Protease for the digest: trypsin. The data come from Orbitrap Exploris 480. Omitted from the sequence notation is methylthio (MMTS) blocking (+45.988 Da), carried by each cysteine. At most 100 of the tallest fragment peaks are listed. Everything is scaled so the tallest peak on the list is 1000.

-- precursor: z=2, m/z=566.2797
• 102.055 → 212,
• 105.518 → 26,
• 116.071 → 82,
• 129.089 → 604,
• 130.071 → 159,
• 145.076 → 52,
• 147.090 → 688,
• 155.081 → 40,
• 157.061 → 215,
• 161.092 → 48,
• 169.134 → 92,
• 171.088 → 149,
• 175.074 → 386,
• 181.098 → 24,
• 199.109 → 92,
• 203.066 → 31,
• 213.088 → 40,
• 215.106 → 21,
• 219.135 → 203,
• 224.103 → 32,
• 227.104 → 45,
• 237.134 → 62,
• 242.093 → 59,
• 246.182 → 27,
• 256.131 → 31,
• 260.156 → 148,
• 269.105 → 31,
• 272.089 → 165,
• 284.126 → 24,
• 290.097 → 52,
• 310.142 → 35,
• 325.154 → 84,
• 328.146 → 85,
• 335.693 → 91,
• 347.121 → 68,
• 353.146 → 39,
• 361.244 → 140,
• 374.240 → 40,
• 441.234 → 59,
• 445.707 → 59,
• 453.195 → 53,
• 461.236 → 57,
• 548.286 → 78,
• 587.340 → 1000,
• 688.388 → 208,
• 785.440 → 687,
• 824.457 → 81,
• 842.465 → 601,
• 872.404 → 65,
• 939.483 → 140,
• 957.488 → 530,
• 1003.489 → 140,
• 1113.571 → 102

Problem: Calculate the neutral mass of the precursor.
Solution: 1130.545 Da, calculated as (m/z − 1.00728) × 2.

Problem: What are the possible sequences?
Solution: SSDGPTPETLK (prob. 0.99)

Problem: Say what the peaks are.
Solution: imm. E (102.055), internal GP (155.081), b2-H2O (157.061), internal PT-H2O (181.098), internal PT (199.109), internal SD (203.066), internal PE (227.104), internal GPT (256.131), b3-H2O (272.089), b3 (290.097), y6-H2O²⁺ (335.693), b4 (347.121), y3 (361.244), internal PETL (441.234), y5 (587.340), y6 (688.388), y7 (785.440), y8-H2O (824.457), y8 (842.465), y9-H2O (939.483), y9 (957.488)